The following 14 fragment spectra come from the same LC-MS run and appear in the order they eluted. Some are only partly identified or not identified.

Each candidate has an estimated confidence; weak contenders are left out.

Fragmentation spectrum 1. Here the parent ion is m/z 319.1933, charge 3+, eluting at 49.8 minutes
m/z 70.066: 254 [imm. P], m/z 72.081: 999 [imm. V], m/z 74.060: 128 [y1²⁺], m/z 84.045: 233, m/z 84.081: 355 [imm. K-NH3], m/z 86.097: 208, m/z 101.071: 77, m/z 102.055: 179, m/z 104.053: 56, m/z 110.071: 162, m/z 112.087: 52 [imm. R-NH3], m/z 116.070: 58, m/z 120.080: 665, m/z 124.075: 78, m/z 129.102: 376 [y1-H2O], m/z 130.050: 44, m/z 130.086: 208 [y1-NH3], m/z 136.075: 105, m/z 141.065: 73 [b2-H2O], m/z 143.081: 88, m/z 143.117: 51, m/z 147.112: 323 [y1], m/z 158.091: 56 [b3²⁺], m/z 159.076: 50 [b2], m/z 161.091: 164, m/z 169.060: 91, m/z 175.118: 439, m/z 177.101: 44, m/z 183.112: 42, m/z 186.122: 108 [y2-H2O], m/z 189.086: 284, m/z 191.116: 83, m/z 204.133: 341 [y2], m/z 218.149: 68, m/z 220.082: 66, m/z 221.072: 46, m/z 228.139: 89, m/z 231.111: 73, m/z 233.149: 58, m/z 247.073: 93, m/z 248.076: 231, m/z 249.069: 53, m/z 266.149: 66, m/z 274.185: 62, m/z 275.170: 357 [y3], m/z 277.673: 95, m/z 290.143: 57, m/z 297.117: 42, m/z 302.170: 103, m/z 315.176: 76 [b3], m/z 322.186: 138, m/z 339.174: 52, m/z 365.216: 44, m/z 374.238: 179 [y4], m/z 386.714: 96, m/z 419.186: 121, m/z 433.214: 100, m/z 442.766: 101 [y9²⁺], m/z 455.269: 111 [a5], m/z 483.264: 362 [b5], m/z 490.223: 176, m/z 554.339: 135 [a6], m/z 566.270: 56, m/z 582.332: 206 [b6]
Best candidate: ASRPAVVAGK
Confidence: 99%
Runners-up: n/a
Modified residues: none
Elemental formula: C41H74N14O12
Error: -3.1 ppm
Explained intensity: 49%
Bond coverage: 8 of 9

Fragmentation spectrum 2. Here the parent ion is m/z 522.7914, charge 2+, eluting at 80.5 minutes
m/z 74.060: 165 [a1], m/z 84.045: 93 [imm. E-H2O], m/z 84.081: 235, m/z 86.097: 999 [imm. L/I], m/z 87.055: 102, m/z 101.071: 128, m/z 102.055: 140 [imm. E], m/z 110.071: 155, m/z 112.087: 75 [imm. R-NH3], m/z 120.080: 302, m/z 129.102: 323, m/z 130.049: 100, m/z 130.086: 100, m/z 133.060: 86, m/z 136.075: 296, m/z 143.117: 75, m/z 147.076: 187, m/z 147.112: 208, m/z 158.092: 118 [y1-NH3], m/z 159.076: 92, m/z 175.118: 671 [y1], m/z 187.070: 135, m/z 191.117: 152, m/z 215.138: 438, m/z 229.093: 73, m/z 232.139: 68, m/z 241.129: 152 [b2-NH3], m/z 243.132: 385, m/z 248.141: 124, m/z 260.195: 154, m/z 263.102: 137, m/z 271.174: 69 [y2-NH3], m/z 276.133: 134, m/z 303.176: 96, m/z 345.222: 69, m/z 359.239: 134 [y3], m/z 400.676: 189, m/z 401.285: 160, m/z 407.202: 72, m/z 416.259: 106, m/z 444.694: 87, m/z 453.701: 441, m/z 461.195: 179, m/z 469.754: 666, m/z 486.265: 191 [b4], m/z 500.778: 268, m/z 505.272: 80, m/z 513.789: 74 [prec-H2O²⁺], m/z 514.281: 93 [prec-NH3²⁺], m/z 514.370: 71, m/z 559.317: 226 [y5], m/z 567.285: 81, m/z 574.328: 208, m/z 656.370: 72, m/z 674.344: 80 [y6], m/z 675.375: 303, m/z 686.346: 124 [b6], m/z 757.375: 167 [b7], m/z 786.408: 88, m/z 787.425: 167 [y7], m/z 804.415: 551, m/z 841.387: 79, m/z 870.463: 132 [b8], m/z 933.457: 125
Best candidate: TRLDAEALR
Confidence: 50%
Runners-up: TRLDAEAIR (prob. 50%)
The I/L forms fit the peaks equally well.

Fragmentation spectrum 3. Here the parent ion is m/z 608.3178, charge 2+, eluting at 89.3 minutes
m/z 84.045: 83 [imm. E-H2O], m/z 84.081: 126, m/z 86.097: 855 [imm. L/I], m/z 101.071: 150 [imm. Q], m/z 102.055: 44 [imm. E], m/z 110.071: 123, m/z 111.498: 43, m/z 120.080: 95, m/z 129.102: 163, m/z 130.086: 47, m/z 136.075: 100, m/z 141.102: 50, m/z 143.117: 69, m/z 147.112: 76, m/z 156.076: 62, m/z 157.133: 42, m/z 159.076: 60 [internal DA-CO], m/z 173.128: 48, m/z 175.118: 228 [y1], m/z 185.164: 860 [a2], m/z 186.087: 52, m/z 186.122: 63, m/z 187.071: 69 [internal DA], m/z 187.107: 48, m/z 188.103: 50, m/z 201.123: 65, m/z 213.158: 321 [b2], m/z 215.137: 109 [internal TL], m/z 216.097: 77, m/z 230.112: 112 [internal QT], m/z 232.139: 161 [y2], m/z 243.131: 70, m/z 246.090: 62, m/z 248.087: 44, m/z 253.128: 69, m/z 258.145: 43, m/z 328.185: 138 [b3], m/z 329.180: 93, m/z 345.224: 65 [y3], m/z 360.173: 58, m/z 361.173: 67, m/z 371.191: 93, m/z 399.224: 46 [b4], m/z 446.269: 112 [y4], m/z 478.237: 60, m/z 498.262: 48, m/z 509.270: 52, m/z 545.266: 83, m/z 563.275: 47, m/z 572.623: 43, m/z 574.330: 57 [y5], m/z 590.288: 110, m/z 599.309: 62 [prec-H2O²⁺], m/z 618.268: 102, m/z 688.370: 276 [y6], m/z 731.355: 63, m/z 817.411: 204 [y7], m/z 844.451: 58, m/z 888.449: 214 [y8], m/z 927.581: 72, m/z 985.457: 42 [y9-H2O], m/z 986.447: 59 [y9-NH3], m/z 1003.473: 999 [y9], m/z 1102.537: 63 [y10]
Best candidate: LVDAENQTLGR
Confidence: 99%
Runners-up: n/a
Modified residues: none
Elemental formula: C50H86N16O19
Error: -3.7 ppm
Explained intensity: 66%
Bond coverage: 10 of 10

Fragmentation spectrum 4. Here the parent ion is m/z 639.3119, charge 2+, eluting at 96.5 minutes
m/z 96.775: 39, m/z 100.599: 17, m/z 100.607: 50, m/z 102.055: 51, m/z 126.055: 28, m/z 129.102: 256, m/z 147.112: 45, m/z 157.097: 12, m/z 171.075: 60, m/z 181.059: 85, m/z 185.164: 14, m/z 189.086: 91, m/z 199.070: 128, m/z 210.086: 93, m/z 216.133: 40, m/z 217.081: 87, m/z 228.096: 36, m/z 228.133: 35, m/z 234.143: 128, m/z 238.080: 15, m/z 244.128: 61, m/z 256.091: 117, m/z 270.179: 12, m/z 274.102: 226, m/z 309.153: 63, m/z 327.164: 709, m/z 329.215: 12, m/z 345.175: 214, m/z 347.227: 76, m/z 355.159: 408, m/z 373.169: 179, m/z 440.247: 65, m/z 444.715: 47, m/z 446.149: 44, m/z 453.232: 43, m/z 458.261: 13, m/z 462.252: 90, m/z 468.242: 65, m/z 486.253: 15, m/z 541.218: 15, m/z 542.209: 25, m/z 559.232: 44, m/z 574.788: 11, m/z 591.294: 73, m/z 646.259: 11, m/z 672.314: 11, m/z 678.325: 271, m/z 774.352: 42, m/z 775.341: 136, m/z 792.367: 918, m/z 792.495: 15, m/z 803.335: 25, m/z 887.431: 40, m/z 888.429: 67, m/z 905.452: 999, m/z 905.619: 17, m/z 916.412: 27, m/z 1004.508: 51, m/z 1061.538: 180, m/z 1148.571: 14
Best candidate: no confident match

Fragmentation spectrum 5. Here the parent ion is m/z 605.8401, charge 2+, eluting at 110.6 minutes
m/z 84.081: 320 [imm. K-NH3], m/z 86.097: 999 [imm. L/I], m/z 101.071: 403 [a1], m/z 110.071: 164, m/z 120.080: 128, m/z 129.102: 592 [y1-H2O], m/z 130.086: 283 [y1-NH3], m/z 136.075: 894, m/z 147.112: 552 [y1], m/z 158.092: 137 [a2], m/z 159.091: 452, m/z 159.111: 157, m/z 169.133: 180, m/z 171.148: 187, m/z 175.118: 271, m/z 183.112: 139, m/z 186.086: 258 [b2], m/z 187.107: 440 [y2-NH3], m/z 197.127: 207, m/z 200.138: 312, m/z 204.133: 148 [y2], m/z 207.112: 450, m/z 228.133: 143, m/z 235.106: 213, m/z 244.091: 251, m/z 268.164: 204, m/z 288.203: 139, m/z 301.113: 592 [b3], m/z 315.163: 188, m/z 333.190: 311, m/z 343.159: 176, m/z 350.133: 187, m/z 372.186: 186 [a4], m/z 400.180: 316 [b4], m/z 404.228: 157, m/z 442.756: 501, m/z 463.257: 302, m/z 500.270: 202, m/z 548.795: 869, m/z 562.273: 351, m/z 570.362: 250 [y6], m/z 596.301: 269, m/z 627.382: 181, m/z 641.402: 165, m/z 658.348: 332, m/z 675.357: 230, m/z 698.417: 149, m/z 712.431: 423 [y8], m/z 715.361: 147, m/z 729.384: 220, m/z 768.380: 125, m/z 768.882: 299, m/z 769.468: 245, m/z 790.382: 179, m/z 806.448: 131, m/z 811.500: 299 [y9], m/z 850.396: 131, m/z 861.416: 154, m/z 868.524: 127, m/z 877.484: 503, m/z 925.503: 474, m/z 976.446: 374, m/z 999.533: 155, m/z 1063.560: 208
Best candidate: (+57.02)-AGDVVAAGPVLGK
Confidence: 70%
Runners-up: n/a

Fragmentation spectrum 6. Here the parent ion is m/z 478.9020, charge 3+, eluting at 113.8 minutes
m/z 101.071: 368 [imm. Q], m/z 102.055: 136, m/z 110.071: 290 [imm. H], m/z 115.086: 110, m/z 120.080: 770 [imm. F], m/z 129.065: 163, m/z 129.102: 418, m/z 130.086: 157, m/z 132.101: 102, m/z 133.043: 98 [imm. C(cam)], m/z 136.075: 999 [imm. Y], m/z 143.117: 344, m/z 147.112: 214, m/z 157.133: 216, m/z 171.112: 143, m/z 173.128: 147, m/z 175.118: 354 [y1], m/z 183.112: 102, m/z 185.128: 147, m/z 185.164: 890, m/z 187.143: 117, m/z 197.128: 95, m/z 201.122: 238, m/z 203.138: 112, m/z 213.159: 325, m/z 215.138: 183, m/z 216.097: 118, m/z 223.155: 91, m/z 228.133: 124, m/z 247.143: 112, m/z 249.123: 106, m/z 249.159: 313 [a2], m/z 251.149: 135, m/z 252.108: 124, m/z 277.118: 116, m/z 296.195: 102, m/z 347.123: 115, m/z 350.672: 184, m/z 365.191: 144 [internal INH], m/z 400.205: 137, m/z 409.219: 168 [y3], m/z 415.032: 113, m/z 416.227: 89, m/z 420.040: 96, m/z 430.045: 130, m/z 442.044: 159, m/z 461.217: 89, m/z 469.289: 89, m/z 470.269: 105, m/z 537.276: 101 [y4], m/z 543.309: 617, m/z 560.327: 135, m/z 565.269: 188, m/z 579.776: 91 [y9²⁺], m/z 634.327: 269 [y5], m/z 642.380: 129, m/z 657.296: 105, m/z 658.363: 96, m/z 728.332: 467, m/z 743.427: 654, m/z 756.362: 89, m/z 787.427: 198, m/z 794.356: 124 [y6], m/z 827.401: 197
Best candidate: YINHIC(+57.02)PQFSR
Confidence: 90%
Runners-up: n/a
Modified residues: carbamidomethylation on C6
Elemental formula: C64H95N19O17S
Error: -2.3 ppm
Explained intensity: 30%
Bond coverage: 6 of 10

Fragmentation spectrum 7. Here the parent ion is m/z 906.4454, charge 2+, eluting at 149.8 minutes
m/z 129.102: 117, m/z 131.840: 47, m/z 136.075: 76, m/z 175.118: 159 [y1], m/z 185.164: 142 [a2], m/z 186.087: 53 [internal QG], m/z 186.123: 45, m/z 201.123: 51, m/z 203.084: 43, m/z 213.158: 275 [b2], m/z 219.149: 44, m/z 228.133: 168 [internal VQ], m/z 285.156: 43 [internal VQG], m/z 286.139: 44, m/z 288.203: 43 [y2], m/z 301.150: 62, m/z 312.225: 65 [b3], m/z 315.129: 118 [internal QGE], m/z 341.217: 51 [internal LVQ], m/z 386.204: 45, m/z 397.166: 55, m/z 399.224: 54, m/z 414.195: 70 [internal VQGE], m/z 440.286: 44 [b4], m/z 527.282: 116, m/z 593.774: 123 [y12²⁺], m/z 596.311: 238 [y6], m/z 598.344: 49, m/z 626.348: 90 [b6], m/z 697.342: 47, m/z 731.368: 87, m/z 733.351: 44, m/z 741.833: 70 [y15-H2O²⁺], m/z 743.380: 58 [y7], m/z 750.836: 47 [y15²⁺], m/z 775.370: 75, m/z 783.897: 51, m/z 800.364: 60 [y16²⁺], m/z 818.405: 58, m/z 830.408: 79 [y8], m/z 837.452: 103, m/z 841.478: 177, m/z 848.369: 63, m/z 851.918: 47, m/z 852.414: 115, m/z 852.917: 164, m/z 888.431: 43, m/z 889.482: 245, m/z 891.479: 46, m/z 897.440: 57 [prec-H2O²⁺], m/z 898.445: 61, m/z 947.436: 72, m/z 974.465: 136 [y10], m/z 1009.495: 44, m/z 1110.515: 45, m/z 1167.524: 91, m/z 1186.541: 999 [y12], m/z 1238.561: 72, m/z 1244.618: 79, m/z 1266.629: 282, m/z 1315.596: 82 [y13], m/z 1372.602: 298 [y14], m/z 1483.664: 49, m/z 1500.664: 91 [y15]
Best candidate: VLVQGEPDGSSFPN(-17.03)GGIR
Confidence: 70%
Runners-up: n/a

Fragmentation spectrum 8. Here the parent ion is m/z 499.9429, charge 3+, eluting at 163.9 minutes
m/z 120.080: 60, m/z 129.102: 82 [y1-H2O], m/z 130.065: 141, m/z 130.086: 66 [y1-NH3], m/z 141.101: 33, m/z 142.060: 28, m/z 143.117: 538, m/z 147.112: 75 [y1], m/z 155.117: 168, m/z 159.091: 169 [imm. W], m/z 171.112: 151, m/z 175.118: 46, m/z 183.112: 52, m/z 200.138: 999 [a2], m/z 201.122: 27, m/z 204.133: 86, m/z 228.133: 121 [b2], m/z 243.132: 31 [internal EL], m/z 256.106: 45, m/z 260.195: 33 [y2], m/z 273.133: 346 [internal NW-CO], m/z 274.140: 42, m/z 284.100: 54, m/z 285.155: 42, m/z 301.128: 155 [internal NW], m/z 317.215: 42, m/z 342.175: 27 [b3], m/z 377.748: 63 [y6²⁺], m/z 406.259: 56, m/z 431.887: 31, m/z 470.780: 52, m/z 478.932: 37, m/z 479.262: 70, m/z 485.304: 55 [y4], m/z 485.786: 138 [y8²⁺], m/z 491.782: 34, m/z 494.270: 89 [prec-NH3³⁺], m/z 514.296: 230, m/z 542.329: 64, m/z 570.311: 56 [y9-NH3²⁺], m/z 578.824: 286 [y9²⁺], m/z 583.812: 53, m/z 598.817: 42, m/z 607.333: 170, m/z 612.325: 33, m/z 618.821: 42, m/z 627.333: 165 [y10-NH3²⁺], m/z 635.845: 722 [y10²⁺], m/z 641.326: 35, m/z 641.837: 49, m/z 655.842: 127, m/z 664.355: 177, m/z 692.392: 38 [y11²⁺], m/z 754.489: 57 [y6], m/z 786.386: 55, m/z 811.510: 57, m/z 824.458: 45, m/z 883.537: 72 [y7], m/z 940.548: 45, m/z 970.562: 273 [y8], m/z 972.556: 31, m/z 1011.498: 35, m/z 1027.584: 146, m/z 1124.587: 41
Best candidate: (+57.02)-GLNWSELRPQLK
Confidence: 40%
Runners-up: GLNWSE(+57.02)LRPQLK (prob. 30%)
The fragments leave the site open.

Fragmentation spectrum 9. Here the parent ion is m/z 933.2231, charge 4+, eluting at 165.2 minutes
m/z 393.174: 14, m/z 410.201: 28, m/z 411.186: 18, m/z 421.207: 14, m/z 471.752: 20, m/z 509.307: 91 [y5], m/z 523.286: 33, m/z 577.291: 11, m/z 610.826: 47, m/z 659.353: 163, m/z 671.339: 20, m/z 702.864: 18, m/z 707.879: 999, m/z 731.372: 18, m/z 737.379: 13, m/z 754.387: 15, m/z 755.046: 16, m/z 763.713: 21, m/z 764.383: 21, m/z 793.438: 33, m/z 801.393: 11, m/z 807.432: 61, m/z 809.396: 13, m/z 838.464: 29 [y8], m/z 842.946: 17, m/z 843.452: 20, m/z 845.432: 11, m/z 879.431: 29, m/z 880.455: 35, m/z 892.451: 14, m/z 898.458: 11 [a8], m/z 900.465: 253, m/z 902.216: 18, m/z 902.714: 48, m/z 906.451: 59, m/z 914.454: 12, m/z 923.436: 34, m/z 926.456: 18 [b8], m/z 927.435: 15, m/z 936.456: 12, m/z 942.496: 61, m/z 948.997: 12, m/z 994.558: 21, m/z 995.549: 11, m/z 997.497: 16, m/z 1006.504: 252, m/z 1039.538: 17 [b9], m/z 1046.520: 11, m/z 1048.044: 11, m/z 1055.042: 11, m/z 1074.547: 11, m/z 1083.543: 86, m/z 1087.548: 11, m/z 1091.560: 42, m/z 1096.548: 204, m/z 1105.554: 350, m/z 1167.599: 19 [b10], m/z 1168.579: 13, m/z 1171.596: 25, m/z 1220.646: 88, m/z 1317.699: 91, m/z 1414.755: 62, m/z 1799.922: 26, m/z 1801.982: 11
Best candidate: DSERPEIVLQHMLIADPDPTPPPENVSLEPPAPK picked at isotope +1
Confidence: 40%
Runners-up: DSERPEIVLQHMLIADPDPTPPPEN(+0.98)VSLEPPAPK (prob. 10%)
Deamidation and a 13C precursor both add about 1 Da.

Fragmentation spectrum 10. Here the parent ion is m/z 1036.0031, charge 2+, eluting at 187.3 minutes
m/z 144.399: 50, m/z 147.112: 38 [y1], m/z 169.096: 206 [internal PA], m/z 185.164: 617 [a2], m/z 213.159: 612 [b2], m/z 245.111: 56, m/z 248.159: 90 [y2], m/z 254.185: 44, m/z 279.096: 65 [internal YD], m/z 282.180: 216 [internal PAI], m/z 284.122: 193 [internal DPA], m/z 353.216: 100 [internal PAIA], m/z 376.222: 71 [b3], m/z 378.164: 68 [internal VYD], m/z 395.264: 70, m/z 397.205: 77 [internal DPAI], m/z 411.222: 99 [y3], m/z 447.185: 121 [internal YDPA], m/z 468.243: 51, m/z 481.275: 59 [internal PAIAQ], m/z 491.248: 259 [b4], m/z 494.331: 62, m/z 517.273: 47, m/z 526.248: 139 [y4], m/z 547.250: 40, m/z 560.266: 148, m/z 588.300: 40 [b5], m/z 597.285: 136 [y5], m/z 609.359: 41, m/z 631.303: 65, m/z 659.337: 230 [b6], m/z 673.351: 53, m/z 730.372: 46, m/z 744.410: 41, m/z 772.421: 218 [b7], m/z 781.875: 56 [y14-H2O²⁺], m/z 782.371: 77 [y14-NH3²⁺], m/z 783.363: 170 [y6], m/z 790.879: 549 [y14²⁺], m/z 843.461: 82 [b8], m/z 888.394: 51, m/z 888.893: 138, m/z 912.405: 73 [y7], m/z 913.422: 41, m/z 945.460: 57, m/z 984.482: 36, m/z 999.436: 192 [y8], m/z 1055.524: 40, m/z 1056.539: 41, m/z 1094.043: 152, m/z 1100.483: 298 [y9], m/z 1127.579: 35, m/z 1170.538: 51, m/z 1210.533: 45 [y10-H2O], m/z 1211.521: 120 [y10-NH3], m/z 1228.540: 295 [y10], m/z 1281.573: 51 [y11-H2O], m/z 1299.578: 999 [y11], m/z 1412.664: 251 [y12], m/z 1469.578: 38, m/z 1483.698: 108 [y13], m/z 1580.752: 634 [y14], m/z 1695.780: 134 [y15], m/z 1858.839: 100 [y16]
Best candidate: LVYDPAIAQTSEWADYTK
Confidence: 99%
Runners-up: n/a
Modified residues: none
Elemental formula: C95H139N21O31
Error: -1.4 ppm
Explained intensity: 84%
Bond coverage: 16 of 17

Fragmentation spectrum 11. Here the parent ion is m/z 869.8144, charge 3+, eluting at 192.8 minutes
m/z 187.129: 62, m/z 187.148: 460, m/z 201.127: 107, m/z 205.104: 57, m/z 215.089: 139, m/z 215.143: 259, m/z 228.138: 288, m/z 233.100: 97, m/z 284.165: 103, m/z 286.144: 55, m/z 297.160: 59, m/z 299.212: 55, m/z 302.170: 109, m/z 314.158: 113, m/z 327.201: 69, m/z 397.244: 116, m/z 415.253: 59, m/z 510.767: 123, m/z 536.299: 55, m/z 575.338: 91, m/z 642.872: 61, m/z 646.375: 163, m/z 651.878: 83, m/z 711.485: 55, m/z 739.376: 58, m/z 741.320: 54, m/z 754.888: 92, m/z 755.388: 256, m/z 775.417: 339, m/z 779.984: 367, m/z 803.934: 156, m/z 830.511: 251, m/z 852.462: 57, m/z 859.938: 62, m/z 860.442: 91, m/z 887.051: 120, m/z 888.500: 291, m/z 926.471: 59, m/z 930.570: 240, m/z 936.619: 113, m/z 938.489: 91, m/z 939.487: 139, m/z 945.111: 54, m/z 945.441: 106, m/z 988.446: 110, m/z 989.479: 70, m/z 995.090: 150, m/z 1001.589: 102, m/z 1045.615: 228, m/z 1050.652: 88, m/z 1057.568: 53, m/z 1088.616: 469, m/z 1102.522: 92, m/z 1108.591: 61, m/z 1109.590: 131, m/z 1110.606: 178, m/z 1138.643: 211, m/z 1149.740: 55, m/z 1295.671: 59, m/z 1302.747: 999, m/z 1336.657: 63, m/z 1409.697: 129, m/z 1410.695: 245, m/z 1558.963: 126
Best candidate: no reliable match

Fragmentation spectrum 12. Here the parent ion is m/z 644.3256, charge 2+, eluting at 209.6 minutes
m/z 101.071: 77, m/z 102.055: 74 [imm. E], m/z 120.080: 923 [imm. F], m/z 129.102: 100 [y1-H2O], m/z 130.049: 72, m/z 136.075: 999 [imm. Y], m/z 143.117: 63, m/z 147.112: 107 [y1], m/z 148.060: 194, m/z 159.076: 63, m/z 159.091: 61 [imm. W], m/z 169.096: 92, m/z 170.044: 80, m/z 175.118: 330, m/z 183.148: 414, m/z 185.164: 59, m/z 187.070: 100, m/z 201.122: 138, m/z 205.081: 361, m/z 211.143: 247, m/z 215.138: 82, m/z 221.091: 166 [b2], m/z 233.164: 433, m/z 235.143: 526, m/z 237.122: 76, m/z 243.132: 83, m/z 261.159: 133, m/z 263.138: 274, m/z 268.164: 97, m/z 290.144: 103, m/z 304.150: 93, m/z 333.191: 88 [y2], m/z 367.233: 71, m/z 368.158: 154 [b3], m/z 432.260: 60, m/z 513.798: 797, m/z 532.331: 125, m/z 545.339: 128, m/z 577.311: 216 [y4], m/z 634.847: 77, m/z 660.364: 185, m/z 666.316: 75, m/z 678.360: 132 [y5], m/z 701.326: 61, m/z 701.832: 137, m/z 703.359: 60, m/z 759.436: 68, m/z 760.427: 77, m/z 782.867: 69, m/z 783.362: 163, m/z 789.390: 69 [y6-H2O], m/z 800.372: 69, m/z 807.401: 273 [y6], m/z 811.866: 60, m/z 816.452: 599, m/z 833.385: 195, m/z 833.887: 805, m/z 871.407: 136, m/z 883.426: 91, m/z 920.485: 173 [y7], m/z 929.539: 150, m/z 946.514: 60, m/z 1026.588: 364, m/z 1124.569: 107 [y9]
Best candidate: YGFIETPFWK
Confidence: 98%
Runners-up: n/a
Modified residues: none
Elemental formula: C66H86N12O15
Error: +2.4 ppm
Explained intensity: 29%
Bond coverage: 8 of 9

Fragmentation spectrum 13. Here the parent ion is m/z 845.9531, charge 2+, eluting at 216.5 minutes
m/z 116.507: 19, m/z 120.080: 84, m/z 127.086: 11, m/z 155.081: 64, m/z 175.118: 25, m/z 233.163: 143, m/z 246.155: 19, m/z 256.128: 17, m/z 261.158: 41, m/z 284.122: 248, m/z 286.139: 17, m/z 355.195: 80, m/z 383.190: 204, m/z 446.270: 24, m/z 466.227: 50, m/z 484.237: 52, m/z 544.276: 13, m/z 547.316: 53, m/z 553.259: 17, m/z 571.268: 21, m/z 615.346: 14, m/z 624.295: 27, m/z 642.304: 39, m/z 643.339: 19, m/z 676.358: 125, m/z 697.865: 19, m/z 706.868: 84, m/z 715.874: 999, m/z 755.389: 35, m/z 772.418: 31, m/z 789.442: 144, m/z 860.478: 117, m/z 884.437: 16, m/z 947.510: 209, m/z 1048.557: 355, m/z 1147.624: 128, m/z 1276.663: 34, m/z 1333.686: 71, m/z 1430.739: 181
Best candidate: no confident match

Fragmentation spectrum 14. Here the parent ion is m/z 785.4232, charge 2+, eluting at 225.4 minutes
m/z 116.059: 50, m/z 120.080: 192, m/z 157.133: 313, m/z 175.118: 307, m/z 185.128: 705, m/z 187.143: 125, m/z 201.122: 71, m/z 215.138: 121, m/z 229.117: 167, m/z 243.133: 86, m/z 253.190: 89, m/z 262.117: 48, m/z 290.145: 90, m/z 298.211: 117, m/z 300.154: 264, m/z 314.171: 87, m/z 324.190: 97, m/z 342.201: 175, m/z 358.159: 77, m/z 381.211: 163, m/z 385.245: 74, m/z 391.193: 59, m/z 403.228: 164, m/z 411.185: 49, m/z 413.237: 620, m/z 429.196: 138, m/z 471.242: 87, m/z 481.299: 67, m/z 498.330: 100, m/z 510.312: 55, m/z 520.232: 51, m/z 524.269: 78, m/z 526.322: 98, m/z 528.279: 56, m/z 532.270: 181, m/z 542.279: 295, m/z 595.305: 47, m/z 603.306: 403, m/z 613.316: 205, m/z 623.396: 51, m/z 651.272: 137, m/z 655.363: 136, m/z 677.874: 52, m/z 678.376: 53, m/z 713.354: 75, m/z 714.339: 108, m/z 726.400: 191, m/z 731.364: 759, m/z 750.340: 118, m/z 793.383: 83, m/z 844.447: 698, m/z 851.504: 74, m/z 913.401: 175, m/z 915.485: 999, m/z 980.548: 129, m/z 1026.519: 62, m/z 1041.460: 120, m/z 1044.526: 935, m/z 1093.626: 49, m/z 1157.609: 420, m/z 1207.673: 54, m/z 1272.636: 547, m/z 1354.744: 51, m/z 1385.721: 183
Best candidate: no peptide assigned

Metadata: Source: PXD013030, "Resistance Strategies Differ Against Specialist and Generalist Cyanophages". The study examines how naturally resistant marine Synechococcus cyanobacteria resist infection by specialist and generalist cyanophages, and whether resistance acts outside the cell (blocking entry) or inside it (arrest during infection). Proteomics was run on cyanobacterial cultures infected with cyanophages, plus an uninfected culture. For digestion, trypsin was used. Instrument: Q Exactive; fragmentation: HCD.